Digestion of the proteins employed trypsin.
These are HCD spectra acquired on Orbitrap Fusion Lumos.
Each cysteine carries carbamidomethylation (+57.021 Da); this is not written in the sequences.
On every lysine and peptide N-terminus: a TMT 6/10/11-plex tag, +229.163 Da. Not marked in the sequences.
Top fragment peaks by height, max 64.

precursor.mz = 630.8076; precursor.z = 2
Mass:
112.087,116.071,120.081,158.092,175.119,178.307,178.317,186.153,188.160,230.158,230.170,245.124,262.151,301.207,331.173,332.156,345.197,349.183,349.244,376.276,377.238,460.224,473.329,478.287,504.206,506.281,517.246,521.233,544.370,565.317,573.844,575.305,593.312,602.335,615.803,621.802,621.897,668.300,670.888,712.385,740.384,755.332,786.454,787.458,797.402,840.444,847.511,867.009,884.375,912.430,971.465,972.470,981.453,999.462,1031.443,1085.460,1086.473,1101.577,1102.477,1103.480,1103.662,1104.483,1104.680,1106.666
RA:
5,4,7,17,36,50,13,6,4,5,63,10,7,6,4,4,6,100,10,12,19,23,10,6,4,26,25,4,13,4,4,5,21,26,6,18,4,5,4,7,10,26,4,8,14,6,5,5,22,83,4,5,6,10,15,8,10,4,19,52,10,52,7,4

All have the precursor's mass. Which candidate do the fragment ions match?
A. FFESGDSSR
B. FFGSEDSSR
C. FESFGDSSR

C
b and y ions that find a matching peak: 11 for A, 9 for B and 14 for C.

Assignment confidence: 99%
Identified fragments: 112.09 = immonium R-NH3; 120.08 = immonium F; 158.09 = y1-NH3; 175.12 = y1; 230.17 = whole tag; 245.12 = y2-NH3; 262.15 = y2; 331.17 = y3-H2O; 332.16 = y3-NH3; 349.18 = y3; 349.24 = a1; 377.24 = b1; 478.29 = a2; 504.21 = y5-NH3; 506.28 = b2; 521.23 = y5; 565.32 = a3; 575.31 = b3-H2O; 593.31 = b3; 621.80 = parent-H2O^2; 668.30 = y6; 712.39 = a4; 740.38 = b4; 755.33 = y7; 797.40 = b5; 884.38 = y8; 912.43 = b6; 971.47 = a7; 972.47 = a7 isotope; 981.45 = b7-H2O; 999.46 = b7